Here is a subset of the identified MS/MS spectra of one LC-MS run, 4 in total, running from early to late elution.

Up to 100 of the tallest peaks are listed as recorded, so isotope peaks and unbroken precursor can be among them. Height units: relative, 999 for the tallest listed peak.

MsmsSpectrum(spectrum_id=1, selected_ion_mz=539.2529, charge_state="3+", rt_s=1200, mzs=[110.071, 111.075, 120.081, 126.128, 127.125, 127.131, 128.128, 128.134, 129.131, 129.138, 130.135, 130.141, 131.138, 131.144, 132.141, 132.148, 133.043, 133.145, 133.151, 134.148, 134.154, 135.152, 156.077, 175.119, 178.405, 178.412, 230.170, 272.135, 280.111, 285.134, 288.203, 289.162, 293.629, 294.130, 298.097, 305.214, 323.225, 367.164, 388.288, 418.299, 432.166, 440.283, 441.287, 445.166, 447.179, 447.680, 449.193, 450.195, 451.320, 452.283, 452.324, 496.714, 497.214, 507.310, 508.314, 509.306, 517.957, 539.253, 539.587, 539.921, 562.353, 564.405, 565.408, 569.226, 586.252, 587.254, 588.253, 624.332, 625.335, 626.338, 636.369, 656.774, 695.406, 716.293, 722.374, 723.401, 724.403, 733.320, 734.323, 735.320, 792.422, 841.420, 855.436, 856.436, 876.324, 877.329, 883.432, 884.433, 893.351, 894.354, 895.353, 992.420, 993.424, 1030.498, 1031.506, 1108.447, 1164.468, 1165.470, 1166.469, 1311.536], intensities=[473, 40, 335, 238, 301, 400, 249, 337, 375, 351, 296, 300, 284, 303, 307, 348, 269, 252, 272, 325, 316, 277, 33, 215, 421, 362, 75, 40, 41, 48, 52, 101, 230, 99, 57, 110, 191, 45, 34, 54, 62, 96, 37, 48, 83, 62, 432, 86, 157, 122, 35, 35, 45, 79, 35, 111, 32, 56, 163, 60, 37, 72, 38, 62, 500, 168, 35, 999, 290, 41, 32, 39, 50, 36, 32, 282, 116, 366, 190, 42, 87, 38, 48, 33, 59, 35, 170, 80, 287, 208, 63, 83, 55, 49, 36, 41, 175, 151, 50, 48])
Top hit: (tmtpro)-FGDVC(cam)FHC(cam)NR - 99%
Theoretical neutral mass: 1614.7356 Da | Precursor error: +0.8 ppm | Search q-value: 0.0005 | Organism: Homo sapiens
Annotation:
b3	624.332
y4	586.252
immonium H	110.071
y3	449.193
reporter ion	127.131
reporter ion	129.131
y5	733.320
reporter ion	129.138
reporter ion	132.148
reporter ion	128.134
immonium F	120.081
reporter ion	134.148
reporter ion	134.154
reporter ion	132.141
reporter ion	131.144
reporter ion	127.125
reporter ion	130.141
reporter ion	130.135
b3 M+1	625.335
y6	893.351
reporter ion	131.138
b4	723.401
reporter ion	135.152
reporter ion	133.151
immonium C(cam)	133.043
reporter ion	133.145
reporter ion	128.128
reporter ion	126.128
y4^2+	293.629
y1	175.119
y6 M+1	894.354
y5 M+1	734.323
y9	1164.468
b5	883.432
y4 M+1	587.254
y9 M+1	1165.470
b1	452.283
b4 M+1	724.403
b2	509.306
cleaved tag	305.214
y2	289.162
y4^2+ M+1	294.130
y3 M+1	450.195
y6^2+	447.179
y7	992.420
b5 M+1	884.433
y6 M+2	895.353
y4-NH3	569.226
y3-NH3	432.166
y6^2+ M+1	447.680
y6-NH3	876.324
int. HC(cam)	298.097
parent^3+	539.253
y7 M+1	993.424
y9 M+2	1166.469
a4	695.406
b6	1030.498
int. FH	285.134
a5	855.436
int. C(cam)FH	445.166
y5^2+	367.164
y5 M+2	735.320
b3 M+2	626.338
immonium H M+1	111.075
y2-NH3	272.135
b6 M+1	1031.506
y5-NH3	716.293
y6-NH3 M+1	877.329
y7^2+	496.714
y4 M+2	588.253
a5 M+1	856.436

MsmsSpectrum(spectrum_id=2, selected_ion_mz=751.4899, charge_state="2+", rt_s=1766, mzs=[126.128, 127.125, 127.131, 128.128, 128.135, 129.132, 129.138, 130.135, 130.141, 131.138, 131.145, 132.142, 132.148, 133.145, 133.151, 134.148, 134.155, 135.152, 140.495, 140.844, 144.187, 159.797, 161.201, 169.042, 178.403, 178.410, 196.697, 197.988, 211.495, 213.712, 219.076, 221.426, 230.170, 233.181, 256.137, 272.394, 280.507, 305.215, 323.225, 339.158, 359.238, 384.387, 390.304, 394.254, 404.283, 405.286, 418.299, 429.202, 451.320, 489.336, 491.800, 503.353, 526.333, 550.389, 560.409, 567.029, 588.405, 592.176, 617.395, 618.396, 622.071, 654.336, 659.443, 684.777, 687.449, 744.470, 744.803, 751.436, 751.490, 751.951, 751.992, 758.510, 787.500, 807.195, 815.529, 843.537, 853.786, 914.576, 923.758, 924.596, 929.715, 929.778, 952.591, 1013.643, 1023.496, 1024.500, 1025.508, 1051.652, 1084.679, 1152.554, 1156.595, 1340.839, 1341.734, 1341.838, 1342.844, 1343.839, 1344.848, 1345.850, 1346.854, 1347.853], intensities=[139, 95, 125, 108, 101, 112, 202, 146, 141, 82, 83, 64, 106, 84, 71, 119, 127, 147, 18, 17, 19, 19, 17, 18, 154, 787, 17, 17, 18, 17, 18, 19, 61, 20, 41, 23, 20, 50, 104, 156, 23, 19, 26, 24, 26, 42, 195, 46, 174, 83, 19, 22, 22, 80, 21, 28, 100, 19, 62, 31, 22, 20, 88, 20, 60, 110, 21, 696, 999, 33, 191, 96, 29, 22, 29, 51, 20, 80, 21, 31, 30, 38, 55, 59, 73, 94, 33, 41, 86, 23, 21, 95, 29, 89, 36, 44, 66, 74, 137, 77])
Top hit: (tmtpro)-LAVAVGHVK(tmtpro) - 99%
Theoretical neutral mass: 1500.9637 Da | Precursor error: +1.0 ppm | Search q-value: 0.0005 | Organism: Homo sapiens
Annotation:
parent^2+	751.490
reporter ion	129.138
b1	418.299
parent^2+ M+1	751.992
y1	451.320
reporter ion	135.152
reporter ion	130.135
reporter ion	130.141
reporter ion	126.128
reporter ion	134.155
reporter ion	127.131
reporter ion	134.148
reporter ion	129.132
y4	744.470
reporter ion	128.128
reporter ion	132.148
reporter ion	128.135
b3	588.405
b5	758.510
reporter ion	127.125
b4	659.443
y8	1084.679
reporter ion	133.145
reporter ion	131.145
b2	489.336
reporter ion	131.138
y6	914.576
y2	550.389
reporter ion	133.151
reporter ion	132.142
y3	687.449
y7	1013.643
b7	952.591
y5	843.537
cleaved tag	305.215
b8	1051.652
a7	924.596
b6	815.529
a1	390.304
b8^2+	526.333
a3	560.409

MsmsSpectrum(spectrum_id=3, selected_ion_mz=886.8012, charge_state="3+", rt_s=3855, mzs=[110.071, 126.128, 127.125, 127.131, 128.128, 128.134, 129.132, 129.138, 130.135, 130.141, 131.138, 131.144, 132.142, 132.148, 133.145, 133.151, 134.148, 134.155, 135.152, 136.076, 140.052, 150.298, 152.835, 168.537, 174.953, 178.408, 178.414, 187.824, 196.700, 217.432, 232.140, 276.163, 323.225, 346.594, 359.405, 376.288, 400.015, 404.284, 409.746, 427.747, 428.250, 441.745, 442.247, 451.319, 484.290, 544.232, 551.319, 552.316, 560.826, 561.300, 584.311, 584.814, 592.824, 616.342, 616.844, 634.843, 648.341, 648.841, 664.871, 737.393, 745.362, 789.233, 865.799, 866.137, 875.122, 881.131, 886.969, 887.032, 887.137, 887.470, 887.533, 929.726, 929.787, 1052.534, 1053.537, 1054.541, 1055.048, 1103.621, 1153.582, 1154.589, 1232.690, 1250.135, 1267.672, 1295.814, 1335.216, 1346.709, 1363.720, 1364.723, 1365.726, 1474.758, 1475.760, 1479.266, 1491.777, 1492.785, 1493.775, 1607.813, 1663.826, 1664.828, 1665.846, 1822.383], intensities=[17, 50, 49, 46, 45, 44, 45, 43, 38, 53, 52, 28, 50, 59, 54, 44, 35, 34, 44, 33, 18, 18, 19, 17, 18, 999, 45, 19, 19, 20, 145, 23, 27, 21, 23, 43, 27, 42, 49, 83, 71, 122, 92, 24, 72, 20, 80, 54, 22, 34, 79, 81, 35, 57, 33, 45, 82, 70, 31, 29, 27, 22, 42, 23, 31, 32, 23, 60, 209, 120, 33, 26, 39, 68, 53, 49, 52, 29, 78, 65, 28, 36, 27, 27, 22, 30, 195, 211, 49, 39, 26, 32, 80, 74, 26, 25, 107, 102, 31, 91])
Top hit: (tmtpro)-VM(ox)PPHIGDQPLTGAYTVTLDGR - 90%
Theoretical neutral mass: 2657.3808 Da | Precursor error: +0.4 ppm | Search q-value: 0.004 | Organism: Homo sapiens
Annotation:
y13 M+1	1364.723
y13	1363.720
y2	232.140
b5^2+	441.745
y16	1663.826
y16 M+1	1664.828
b5^2+ M+1	442.247
b9^2+	648.341
b8^2+ M+1	584.814
b2	551.319
y14	1491.777
b8^2+	584.311
y11	1153.582
y14 M+1	1492.785
b9^2+ M+1	648.841
y10	1052.534
y11 M+1	1154.589
reporter ion	132.148
reporter ion	133.145
reporter ion	130.141
y10 M+1	1053.537
reporter ion	131.138
reporter ion	132.142
reporter ion	126.128
reporter ion	127.125
y13 M+2	1365.726
y10 M+2	1054.541
reporter ion	127.131
reporter ion	128.128
reporter ion	129.132
reporter ion	135.152
reporter ion	128.134
reporter ion	133.151
a1	376.288
reporter ion	129.138
b1	404.284
y14-NH3	1474.758
reporter ion	130.135
reporter ion	134.148
reporter ion	134.155
y5	561.300
immonium Y	136.076
parent-NH3^3+	881.131
y16 M+2	1665.846
y14-H2O^2+	737.393
b8-CH4SO	1103.621
reporter ion	131.144
y14-NH3 M+1	1475.760
immonium H	110.071

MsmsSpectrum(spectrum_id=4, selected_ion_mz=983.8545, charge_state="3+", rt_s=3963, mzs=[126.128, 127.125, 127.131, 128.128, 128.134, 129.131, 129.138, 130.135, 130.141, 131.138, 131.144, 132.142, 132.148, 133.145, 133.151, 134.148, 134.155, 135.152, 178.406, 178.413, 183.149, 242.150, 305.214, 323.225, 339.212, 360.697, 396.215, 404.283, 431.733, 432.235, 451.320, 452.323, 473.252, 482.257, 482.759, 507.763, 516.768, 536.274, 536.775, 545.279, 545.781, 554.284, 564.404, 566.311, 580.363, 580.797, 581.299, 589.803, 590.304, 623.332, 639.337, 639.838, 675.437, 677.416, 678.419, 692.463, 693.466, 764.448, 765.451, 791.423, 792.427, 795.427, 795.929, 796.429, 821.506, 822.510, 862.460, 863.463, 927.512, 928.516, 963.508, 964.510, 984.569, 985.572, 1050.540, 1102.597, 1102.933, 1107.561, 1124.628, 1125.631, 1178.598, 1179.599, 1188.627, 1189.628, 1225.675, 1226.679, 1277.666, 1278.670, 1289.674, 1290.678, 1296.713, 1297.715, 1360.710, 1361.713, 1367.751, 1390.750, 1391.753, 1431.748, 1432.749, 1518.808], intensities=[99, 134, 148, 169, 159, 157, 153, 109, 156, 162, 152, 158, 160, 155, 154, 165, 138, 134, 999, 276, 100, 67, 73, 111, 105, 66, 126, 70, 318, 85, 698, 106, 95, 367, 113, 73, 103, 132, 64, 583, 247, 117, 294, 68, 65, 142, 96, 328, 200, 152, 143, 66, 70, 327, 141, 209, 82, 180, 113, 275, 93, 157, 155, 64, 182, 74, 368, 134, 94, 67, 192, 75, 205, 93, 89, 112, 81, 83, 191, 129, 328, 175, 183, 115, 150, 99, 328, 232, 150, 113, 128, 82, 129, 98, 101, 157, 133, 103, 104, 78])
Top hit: (tmtpro)-SSSGPAATSGAVLQAATGM(ox)YEQLK(tmtpro) - 99%
Theoretical neutral mass: 2948.5410 Da | Precursor error: +0.2 ppm | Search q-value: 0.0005 | Organism: Homo sapiens
Annotation:
y1	451.320
b7	862.460
b11	1178.598
b12	1277.666
y2	564.404
b6	791.423
b12 M+1	1278.670
y3	692.463
b8	963.508
y7-CH4SO	1124.628
y7	1188.627
y4	821.506
b11 M+1	1179.599
reporter ion	128.128
reporter ion	134.148
reporter ion	131.138
reporter ion	132.148
reporter ion	128.134
reporter ion	132.142
reporter ion	129.131
b13	1390.750
reporter ion	130.141
reporter ion	133.145
reporter ion	133.151
reporter ion	129.138
reporter ion	131.144
b4	623.332
y8	1289.674
y8-CH4SO	1225.675
reporter ion	127.131
reporter ion	134.155
reporter ion	135.152
reporter ion	127.125
b7 M+1	863.463
b13 M+1	1391.753
y7-CH4SO M+1	1125.631
y9	1360.710
y9-CH4SO	1296.713
y7 M+1	1189.628
y8 M+1	1290.678
reporter ion	130.135
y1 M+1	452.323
y10 M+1	1432.749
y10	1431.748
y10-CH4SO	1367.751
reporter ion	126.128
y8-CH4SO M+1	1226.679
y9 M+1	1361.713
b6 M+1	792.427
b9	1050.540
b10	1107.561
y3 M+1	693.466
y9-CH4SO M+1	1297.715
b14	1518.808
b8 M+1	964.510
y4 M+1	822.510
cleaved tag	305.214
y3-NH3	675.437
b3	566.311

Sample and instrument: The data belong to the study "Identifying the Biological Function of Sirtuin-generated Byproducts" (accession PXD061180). The sample derives from Homo sapiens. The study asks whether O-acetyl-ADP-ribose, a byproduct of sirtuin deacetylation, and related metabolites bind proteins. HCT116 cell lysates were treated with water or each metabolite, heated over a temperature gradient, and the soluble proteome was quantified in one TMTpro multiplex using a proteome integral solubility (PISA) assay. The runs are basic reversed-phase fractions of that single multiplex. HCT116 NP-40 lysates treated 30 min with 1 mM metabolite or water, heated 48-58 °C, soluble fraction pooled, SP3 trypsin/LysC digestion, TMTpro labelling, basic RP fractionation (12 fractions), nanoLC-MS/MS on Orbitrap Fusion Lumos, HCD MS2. The protease used was trypsin. Note that the data were acquired on Orbitrap Fusion Lumos with HCD fragmentation.